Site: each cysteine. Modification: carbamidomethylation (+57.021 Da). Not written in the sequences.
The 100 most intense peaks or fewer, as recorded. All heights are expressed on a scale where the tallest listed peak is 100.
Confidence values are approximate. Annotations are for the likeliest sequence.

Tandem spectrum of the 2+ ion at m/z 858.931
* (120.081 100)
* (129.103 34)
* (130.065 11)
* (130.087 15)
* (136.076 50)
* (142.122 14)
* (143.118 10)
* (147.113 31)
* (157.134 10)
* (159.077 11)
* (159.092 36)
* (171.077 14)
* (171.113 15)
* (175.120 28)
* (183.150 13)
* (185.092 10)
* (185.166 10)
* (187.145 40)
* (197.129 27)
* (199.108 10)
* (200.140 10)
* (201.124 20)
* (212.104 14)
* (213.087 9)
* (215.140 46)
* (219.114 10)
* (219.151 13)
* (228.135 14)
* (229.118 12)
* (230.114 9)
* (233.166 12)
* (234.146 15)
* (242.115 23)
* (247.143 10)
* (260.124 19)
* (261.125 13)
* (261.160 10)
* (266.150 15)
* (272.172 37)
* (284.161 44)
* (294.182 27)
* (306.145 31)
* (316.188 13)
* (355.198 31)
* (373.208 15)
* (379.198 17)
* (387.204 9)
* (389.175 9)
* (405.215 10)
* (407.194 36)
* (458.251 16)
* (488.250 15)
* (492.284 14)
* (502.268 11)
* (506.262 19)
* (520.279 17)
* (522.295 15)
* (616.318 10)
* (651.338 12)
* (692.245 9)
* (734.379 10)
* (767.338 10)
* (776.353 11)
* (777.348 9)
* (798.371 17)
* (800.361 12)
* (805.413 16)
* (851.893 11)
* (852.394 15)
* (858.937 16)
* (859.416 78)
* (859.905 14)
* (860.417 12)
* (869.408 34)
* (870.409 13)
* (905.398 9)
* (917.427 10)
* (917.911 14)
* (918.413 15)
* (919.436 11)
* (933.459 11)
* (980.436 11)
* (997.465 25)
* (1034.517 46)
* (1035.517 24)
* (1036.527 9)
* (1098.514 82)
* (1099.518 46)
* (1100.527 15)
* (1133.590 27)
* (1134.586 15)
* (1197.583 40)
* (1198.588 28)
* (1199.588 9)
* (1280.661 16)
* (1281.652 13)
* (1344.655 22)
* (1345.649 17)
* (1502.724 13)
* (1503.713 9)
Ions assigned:
y1 147.113
y2 294.182
y4 522.295
y5 651.338
y6 798.371
y7 869.408
y8 997.465
y9 1098.514
y10 1197.583
y11 1344.655
y13 1502.724
b2 215.140
b4 373.208
b5 520.279
y1-18 129.103
y1-17 130.087
y7-64 805.413
y8-17 980.436
y9-64 1034.517
y10-64 1133.590
y11-64 1280.661
b2-18 197.129
b3-18 284.161
b4-18 355.198
b5-18 502.268
a2 187.145
a5 492.284
parent(2+) 858.937
TSA-18 internal 242.115
TSA internal 260.124
SAF internal 306.145
SAFV internal 405.215
TSAF internal 407.194
immonium F 120.081
y7 M+1 870.409
y9-64 M+1 1035.517
y9-64 M+2 1036.527
y9 M+1 1099.518
y9 M+2 1100.527
y10-64 M+1 1134.586
y10 M+1 1198.588
y10 M+2 1199.588
y11 M+1 1345.649
Leading candidate: ITSAFVTQAM(+15.99)EDIFK (confidence 99%)
Mods: oxidation on M10
Formula: C77H121N17O25S
Backbone bonds with an ion: 11 of 14
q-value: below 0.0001
Source protein: Protein kinase domain-containing protein (Esi_0133_0031, D7FJD6)
Species: Ectocarpus siliculosus
Residues the ladder does not order: I1-T2, S3-A4, D12-I13

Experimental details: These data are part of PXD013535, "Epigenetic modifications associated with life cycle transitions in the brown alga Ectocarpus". The specimen is from Ectocarpus siliculosus. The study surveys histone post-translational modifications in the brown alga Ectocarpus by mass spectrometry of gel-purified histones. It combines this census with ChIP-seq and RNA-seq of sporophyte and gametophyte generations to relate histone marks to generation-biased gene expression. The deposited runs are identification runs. Sample details: strain: Ec32; material: histones from isolated nuclei; extract: acid-extracted histones, SDS-PAGE gel band, protease digest. The proteins had been digested by trypsin. Mass spectrometer Q Exactive HF-X, fragmentation HCD.